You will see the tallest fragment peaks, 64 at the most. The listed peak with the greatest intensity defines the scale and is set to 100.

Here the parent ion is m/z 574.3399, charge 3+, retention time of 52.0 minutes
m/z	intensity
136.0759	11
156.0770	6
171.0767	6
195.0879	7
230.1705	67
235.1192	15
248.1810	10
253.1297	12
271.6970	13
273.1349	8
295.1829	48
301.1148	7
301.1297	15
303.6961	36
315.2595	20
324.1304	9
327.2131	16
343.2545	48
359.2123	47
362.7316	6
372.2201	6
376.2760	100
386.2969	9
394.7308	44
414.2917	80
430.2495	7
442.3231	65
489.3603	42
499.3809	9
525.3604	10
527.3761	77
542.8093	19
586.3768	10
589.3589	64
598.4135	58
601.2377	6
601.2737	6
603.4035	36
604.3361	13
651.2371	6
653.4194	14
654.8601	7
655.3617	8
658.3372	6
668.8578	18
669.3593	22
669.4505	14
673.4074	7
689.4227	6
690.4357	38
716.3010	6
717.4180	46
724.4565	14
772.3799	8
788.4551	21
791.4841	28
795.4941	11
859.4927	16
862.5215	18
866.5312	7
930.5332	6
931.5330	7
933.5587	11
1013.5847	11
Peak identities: 376.2760 [y1 +K(+229.16)], 489.3603 [y2 +L], 603.4035 [y3 +N], 690.4357 [y4 +S], 791.4841 [y5 +T], 862.5215 [y6 +A], 933.5587 [y7 +A], 343.2545 [b1 +(+229.16)-I], 442.3231 [b2 +V], 589.3589 [b3 +M(+15.99)], 717.4180 [b4 +Q], 788.4551 [b5 +A], 859.4927 [b6 +A], 930.5332 [b7 +A], 586.3768 [y3-NH3], 673.4074 [y4-NH3], 525.3604 [b3-CH4SO], 653.4194 [b4-CH4SO], 724.4565 [b5-CH4SO], 795.4941 [b6-CH4SO], 866.5312 [b7-CH4SO], 315.2595 [a1], 689.4227 [a4], 230.1705 [cleaved tag], 931.5330 [b7+i]
Likeliest peptide: (+229.16)-IVM(+15.99)QAAATSNLK(+229.16), very strong
Modified residues: a TMT 6/10/11-plex tag on the N-terminus, oxidation on M3 and a TMT 6/10/11-plex tag on K12 | Formula: C69[13C]8H135N17[15N]2O22S | Mass error: +1.2 ppm | Explained intensity: 50% | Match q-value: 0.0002 | Observed mass: 1719.998 Da

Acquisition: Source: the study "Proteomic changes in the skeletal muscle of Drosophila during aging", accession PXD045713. The specimen is from Drosophila melanogaster. Sample details: run type: fraction series; strain: w1118; material: thorax (skeletal muscle), male; mixed conditions: age 1 week and 8 weeks; fraction: 15. Peptides were generated by digestion with trypsin. The peptide ions were fragmented by HCD; the mass spectrometer was Orbitrap Fusion.